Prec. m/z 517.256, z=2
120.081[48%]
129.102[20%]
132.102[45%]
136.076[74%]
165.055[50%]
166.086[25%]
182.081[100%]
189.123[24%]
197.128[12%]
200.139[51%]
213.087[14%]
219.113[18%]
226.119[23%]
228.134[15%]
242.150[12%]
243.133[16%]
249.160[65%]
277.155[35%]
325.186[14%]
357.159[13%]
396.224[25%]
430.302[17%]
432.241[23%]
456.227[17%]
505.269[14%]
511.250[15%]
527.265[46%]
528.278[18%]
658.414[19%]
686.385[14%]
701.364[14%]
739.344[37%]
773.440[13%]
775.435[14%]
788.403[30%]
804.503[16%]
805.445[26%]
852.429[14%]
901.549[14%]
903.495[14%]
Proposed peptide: MPQVAPDLY
Confidence in the match: confident
Molecular formula: C47H72N10O14S | Explained intensity: 35% | Bond coverage: 5 of 8 | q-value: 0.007 | Source protein: Damage-control phosphatase ARMT1 (ARMT1, Q9H993) | Protein positions: 345-353
Peaks accounted for: 136.076 is imm. Y; 182.081 is y1; 277.155 is y2-18; 325.186 is int. PQV; 357.159 is b3; 396.224 is int. PQVA; 456.227 is b4; 527.265 is b5; 739.344 is b7; 852.429 is b8

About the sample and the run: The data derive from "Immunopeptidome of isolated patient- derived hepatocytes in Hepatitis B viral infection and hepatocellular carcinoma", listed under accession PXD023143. Sample source (organism): Homo sapiens. Experimental condition: extract: HLA-I bound peptides (immunoprecipitation). Enzyme: none (no digestion step). Fragmentation: HCD; instrument: Orbitrap Fusion Lumos.